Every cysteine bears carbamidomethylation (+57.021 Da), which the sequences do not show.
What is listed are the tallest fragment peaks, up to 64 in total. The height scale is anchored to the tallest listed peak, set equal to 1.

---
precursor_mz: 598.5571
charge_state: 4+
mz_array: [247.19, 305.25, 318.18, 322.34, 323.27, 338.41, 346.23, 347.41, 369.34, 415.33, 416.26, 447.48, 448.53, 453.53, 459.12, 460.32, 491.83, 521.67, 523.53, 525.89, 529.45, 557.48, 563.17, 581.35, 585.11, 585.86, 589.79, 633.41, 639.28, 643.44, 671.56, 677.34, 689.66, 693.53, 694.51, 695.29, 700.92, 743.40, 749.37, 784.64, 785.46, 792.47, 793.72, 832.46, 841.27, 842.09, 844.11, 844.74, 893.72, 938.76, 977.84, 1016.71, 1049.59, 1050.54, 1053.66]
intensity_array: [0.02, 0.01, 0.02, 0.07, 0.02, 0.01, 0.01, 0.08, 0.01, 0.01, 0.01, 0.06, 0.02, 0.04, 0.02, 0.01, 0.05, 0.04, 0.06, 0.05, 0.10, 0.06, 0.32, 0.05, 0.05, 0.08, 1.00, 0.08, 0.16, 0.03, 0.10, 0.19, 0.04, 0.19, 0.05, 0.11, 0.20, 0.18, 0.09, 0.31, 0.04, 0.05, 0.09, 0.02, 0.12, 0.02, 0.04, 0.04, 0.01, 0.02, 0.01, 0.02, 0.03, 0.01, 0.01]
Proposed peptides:
- QYANEVTLDHNENGIPHALKK (0.99)
Modifications: none
Elemental formula: C104H163N31O34
Mass error: +0.6 ppm
Matched intensity: 44%
Backbone bonds with an ion: 6 of 20
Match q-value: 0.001
Protein match: Haloacid dehalogenase-like hydrolase (NWMN_1243, A0A0H3K7X2)
Residues: 245-265
Protein's organism: Staphylococcus aureus
Peak assignments:
y6^2 347.41
y13^3 491.83
y14^3 529.45
y15^3 563.17
y17^3 or b17-H2O^3 639.28
b11^2 643.44
y18^3 or a6 677.34
y6 693.53
y6 isotope 694.51
y19^3 700.92
b20^3 or y20-H2O^3 749.37
b14-H2O^2 or y14-H2O^2 784.64
y14^2 or b14^2 793.72
b15-H2O^2 or b15-NH3^2 841.27
y15^2 844.11

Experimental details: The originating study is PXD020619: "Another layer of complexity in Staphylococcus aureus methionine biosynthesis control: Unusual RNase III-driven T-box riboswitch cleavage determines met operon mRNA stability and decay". The sample derives from Staphylococcus aureus subsp. aureus str. Newman. Sample details: strain: Newman; material: cells; medium: chemically defined medium without methionine; treatment: methionine addition after methionine deprivation; dose: 10 mM methionine. The protease here was trypsin. Fragments were measured at unit resolution, so match them within 0.5 m/z.